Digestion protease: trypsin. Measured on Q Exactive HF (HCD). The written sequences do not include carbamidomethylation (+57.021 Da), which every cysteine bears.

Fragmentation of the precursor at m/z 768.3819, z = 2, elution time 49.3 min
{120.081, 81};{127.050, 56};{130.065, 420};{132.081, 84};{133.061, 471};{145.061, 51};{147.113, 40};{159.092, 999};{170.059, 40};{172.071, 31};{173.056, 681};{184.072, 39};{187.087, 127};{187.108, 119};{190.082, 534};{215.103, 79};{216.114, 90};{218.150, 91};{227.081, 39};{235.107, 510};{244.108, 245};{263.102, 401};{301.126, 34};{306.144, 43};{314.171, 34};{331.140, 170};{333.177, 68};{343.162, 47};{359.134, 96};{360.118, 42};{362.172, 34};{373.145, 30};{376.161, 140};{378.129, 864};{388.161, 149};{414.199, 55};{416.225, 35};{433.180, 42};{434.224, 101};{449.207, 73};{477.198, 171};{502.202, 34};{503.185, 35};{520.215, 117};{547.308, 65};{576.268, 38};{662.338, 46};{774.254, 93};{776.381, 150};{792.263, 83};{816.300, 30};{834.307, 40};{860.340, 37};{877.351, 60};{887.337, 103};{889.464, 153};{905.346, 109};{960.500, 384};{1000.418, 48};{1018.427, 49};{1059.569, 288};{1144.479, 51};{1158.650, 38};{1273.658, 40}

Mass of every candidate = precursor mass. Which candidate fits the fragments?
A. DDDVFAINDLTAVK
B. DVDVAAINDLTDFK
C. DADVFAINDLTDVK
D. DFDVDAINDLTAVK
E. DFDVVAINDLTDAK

Final answer: E, DFDVVAINDLTDAK. Compare the matched b and y ions: 1 for A, 2 for B, 1 for C, 7 for D and 15 for E.

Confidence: 0.99
Peak labels:
| m/z | ion |
|---|---|
| 147.11 | y1 |
| 218.15 | y2 |
| 333.18 | y3 |
| 434.22 | y4 |
| 547.31 | y5 |
| 662.34 | y6 |
| 776.38 | y7 |
| 889.46 | y8 |
| 960.50 | y9 |
| 1059.57 | y10 |
| 1273.66 | y12 |
| 263.10 | b2 |
| 378.13 | b3 |
| 477.20 | b4 |
| 576.27 | b5 |
| 360.12 | b3-H2O |
| 235.11 | a2 |
| 314.17 | int. DVV |
| 343.16 | int. IND |
| 362.17 | int. FDV |
| 414.20 | int. AIND |
| 120.08 | Imm-F |